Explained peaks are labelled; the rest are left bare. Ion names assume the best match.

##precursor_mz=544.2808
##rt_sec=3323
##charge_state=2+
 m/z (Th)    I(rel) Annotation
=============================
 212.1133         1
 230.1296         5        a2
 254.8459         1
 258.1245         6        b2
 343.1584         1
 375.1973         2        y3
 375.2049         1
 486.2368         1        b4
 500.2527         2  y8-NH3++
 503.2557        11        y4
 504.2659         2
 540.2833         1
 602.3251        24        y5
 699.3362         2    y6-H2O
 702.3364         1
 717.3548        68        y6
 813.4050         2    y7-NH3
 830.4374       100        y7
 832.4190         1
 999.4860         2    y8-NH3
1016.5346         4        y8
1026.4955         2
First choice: AWLDVQAER
Match probability: 0.95
Elemental formula: C48H74N14O15; Mass error: +1.1 ppm; Bonds covered: 6 of 8; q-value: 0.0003; Neutral mass: 1086.547 Da; Residues whose order the peaks leave open: A7-R9

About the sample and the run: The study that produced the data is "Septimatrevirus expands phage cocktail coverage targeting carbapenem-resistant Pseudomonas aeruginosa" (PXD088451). Digested with trypsin. Source instrument: timsTOF HT.